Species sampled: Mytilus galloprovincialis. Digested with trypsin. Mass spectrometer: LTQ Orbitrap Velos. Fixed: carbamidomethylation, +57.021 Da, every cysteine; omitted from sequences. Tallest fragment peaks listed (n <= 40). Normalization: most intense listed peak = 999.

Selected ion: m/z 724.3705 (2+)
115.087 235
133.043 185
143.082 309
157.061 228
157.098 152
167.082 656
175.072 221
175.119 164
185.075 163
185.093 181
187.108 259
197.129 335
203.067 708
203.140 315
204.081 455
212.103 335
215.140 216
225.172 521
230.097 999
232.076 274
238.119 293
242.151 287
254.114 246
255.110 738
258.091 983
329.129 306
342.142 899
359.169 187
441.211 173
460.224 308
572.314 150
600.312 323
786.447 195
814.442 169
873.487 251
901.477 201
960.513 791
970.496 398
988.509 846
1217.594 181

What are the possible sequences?
AAVSDRLTSSPCAL
ID confidence: 0.99

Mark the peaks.
115.09 → a2
133.04 → imm C(cam)
143.08 → b2
203.14 → y2
242.15 → b3
329.13 → internal PCA
359.17 → internal SDR
460.22 → y4
572.31 → a6
600.31 → b6
786.45 → a8
814.44 → b8
873.49 → a9
901.48 → b9
960.51 → a10
970.50 → b10-H2O
988.51 → b10

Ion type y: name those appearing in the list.
y2 and y4.

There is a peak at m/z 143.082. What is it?
m/z 143.082 corresponds to b2, i.e. the first 2 residues (AA), charge 1+.

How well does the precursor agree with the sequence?
A theoretical m/z of 724.3641 puts the error at +8.8 ppm.